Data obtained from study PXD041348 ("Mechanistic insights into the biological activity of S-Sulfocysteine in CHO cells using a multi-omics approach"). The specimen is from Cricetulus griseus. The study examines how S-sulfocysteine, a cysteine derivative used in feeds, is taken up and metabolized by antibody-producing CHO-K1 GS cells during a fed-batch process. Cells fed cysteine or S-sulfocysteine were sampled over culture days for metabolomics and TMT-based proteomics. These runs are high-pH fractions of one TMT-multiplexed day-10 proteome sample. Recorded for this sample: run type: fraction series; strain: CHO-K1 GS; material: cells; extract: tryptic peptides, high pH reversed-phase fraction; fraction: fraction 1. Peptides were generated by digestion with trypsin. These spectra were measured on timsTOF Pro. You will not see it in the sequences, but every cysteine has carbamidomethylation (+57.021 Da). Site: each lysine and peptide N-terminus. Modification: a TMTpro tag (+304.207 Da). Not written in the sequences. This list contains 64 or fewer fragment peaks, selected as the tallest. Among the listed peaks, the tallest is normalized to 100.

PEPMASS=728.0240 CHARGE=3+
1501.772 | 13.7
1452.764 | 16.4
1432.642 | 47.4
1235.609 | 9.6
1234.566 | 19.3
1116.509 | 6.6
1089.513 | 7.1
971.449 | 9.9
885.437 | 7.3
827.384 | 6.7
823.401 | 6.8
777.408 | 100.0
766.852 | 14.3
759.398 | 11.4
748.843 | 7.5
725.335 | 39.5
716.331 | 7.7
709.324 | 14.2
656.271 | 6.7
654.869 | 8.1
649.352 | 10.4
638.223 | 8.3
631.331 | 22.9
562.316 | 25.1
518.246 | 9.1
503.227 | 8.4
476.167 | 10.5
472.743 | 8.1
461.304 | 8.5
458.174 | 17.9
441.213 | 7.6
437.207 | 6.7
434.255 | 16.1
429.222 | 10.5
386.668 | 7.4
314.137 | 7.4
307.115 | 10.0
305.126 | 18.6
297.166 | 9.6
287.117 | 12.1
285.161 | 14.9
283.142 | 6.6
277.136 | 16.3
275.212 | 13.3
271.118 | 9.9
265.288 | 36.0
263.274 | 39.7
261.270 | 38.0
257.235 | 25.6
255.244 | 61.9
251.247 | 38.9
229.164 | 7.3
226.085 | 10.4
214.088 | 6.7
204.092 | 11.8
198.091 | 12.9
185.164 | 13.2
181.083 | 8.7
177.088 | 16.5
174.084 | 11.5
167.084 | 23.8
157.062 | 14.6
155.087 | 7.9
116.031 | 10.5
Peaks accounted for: 177.09 y2 | 434.26 b1 | 441.21 int. QSQP | 458.17 int. PCAE | 562.32 b2 | 631.33 b3-H2O | 649.35 b3 | 759.40 b4-H2O | 777.41 b4 | 1234.57 b8 | 1432.64 b10-NH3
Peptide matches:
#1 EQSQPCAENTVLSSGLSA (prob. 0.90)
Modifications: only the fixed ones | Chemical formula: C83[13C]7H149N23[15N]2O35S | Matched intensity: 28% | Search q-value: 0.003 | Termini: one end was not made by the enzyme